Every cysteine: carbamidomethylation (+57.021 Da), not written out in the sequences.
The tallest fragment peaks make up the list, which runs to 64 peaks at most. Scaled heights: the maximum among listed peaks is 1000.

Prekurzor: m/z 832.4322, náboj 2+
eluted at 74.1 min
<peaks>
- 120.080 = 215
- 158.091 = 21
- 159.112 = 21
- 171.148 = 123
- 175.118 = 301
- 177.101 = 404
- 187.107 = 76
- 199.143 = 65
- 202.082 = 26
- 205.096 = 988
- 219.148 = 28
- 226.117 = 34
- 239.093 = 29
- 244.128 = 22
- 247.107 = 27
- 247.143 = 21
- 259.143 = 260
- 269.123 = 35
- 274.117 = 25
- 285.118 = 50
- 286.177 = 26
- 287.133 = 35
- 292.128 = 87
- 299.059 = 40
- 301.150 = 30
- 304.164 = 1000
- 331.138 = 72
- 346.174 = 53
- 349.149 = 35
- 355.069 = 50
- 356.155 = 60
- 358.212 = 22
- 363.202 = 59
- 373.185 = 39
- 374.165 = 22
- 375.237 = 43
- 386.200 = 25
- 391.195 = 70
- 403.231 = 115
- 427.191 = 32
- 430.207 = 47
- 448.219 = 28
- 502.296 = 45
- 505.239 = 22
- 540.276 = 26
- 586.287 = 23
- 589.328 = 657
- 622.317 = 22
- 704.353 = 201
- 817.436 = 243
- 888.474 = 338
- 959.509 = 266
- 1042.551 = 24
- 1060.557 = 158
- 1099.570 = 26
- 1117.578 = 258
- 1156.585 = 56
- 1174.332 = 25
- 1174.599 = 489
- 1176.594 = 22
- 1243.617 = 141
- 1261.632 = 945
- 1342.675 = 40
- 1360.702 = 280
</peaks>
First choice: GFVVSGGTAALDSVVER
Assignment confidence: 0.99
Calculated mass: 1662.8577 Da | Precursor mass error: -4.7 ppm | Backbone bonds with an ion: 15 of 16 | Protein's organism: Nitrospira moscoviensis | Order not fixed by the main ion series: G1-F2
Fragment ions: 120.08 F immonium | 158.09 y1-17 | 159.11 internal VS-28 | 171.15 internal VV-28 | 175.12 y1 | 177.10 a2 | 187.11 internal VS | 199.14 internal VV | 202.08 internal SGG | 205.10 b2 | 219.15 internal FV-28 | 226.12 internal VSG-18 | 244.13 internal VSG | 247.14 internal FV | 287.13 y2-17 | 301.15 internal VSGG | 304.16 b3 | 375.24 a4 | 386.20 y3-17 | 403.23 b4 | 502.30 y4 | 589.33 y5 | 622.32 y13-18^2 | 704.35 y6 | 817.44 y7 | 888.47 y8 | 959.51 y9 | 1042.55 y10-18 | 1060.56 y10 | 1099.57 y11-18 | 1117.58 y11 | 1156.59 y12-18 | 1174.60 y12 | 1243.62 b14-18 | 1261.63 b14 | 1360.70 b15

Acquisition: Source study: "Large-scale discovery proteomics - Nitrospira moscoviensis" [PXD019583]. The biological material was derived from Nitrospira moscoviensis. Recorded for this sample: run type: fraction series; strain: M-1; genome: NZ_CP011801.1; material: cells; medium: NOB mineral salts medium with nitrite; setting: membrane bioreactor, steady state; extract: soluble protein fraction, high pH reversed-phase fractionated; fraction: high pH fraction 5. Digest: trypsin. The mass spectrometer was Q Exactive.